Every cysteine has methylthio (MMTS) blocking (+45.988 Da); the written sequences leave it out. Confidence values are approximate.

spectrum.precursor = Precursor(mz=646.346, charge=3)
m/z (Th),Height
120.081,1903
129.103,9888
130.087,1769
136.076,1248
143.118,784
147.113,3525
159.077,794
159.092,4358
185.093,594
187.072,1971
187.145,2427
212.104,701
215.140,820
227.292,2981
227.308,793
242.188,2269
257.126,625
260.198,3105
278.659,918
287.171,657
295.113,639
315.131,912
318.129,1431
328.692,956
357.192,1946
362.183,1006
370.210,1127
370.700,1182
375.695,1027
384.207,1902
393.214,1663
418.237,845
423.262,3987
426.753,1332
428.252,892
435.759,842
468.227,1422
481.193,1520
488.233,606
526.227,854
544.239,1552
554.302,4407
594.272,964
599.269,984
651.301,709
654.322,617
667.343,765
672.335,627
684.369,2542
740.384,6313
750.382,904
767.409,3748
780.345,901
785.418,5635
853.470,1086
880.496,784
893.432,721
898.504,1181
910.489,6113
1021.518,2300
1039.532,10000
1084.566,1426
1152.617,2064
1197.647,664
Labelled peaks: 1039.532 y_8; 129.103 y_1-H2O; 740.384 y_5; 910.489 y_7; 785.418 b_7; 554.302 y_4; 159.092 W immonium; 423.262 y_3; 767.409 b_7-H2O; 147.113 y_1; 260.198 y_2; 684.369 b_6; 187.145 internal-TI-CO; 1021.518 y_8-H2O; 242.188 b_2; 1152.617 y_9; 187.072 internal-GE; 357.192 internal-GLW; 384.207 b_7-H2O++; 130.087 y_1-NH3; 393.214 b_7++; 481.193 internal-WMY; 318.129 internal-WM; 1084.566 b_10; 136.076 Y immonium; 898.504 b_8; 853.470 y_6; 362.183 y_5-NH3++; 594.272 internal-LWMY; 278.659 b_5++; 315.131 internal-GEQ; 428.252 b_4; 215.140 internal-TI; 159.077 internal-GE-CO; 880.496 b_8-H2O; 667.343 b_6-NH3; 1197.647 b_11; 295.113 internal-MY; 257.126 internal-QQ; 488.233 internal-GLWM
What it could be:
#1 LKGEQQTIEGLWMYLK [high]
PTMs: none
Monoisotopic mass: 1936.0128 Da
Intensity explained: 80%
Neutral mass: 1936.016 Da
Residues whose order the peaks leave open: L1-K2, G3-E4

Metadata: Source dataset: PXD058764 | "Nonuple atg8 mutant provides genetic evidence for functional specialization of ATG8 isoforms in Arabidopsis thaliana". In terms of species, the sample is from Arabidopsis thaliana. Sample details: strain: Col-0; material: seedlings, 7-day-old; extract: streptavidin pull-down of biotinylated proteins, on-bead trypsin digest. The proteins were cleaved with trypsin. Fragmentation by HCD; spectra measured on Orbitrap Exploris 480.